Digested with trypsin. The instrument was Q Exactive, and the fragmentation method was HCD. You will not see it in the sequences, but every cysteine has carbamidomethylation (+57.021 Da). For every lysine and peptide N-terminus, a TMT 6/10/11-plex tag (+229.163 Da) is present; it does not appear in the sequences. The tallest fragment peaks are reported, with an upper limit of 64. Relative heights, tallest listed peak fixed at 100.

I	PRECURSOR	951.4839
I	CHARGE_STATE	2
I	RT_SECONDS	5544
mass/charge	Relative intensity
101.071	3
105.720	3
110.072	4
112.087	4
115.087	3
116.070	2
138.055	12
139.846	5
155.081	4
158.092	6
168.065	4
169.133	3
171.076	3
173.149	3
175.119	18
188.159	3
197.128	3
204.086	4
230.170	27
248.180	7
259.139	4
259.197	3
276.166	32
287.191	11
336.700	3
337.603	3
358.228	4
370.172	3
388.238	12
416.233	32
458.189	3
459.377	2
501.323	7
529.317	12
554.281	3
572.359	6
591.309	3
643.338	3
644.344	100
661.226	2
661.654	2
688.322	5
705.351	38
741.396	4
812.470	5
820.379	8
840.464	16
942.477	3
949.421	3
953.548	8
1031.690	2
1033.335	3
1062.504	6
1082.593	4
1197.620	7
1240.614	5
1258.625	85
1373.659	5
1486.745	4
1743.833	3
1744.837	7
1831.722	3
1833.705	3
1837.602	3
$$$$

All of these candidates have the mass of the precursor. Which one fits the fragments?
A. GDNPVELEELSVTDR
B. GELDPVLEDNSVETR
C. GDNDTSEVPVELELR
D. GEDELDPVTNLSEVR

It's B: GELDPVLEDNSVETR.

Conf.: 99%
Peak labels:
m/z 112.09: imm(R-NH3)
m/z 158.09: y1-NH3
m/z 169.13: int. PV-CO
m/z 175.12: y1
m/z 197.13: int. PV
m/z 230.17: intact tag
m/z 259.14: y2-NH3
m/z 259.20: a1
m/z 276.17: y2
m/z 287.19: b1
m/z 388.24: a2
m/z 416.23: b2
m/z 501.32: a3
m/z 529.32: b3
m/z 554.28: int. PVLED
m/z 591.31: y5
m/z 644.34: b4
m/z 688.32: y6-NH3
m/z 705.35: y6
m/z 741.40: b5
m/z 812.47: a6
m/z 820.38: y7
m/z 840.46: b6
m/z 942.48: precursor-H2O^2
m/z 949.42: y8
m/z 953.55: b7
m/z 1062.50: y9
m/z 1082.59: b8
m/z 1197.62: b9
m/z 1240.61: y11-H2O
m/z 1258.63: y11
m/z 1373.66: y12
m/z 1486.75: y13